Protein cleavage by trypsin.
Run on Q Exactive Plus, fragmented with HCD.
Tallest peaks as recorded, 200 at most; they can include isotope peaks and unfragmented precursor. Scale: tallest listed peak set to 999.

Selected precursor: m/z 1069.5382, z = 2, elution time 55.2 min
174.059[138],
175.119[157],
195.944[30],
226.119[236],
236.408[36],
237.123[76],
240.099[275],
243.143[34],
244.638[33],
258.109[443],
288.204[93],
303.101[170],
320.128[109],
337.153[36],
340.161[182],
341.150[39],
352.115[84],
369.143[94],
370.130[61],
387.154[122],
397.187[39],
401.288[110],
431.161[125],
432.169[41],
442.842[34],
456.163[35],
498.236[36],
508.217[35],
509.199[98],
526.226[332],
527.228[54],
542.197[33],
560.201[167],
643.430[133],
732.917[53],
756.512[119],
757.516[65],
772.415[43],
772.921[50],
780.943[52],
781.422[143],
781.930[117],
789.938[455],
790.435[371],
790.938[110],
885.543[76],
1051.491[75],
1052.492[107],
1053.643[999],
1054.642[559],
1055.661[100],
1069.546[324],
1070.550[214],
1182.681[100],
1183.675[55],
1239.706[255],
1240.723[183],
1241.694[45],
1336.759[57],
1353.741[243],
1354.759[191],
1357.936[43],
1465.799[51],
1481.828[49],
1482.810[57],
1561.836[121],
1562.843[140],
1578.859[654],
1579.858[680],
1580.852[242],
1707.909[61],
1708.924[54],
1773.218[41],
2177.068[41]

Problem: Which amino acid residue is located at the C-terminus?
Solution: Arginine, written R.

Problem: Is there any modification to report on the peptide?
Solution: Yes; acetylation on the N-terminus and a diglycine remnant of ubiquitin on K14.

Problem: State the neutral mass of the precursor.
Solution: 2137.062 Da, the result of (m/z minus 1.00728) times 2.

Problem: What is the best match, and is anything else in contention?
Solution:
1. [Acetyl]-MEQEPQNGEPAEIK[GG]IIR (confidence 0.99)

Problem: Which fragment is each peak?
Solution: b1 = 174.059, y1 = 175.119, PQ internal = 226.119, EQ-H2O internal = 240.099, EQ internal = 258.109, y2 = 288.204, b2 = 303.101, PQN internal = 340.161, EQE-H2O internal = 369.143, EQE internal = 387.154, PQNG internal = 397.187, y3 = 401.288, b3 = 431.161, PQNGE internal = 526.226, PQNGE internal+i = 527.228, b4-H2O = 542.197, b4 = 560.201, y4 = 643.430, y5 = 756.512, y5+i = 757.516, y13-H2O^2 = 780.943, y13-NH3^2 = 781.422, y13-NH3^2+i = 781.930, y13^2 = 789.938, y13^2+i = 790.435, y13^2+2i = 790.938, y6 = 885.543, y8 = 1053.643, y8+i = 1054.642, y9 = 1182.681, y9+i = 1183.675, y10 = 1239.706, y11 = 1353.741, y12 = 1481.828, y13-NH3 = 1561.836, y13-NH3+i = 1562.843, y13 = 1578.859, y13+i = 1579.858, y13+2i = 1580.852, y14 = 1707.909, y14+i = 1708.924

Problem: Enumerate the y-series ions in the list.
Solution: y1, y2, y3, y4, y5, y6, y8, y9, y10, y11, y12, y13 and y14.

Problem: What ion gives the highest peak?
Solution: You are looking at y8 at m/z 1053.643, which corresponds to the last 8 residues (PAEIKIIR), charge 1+.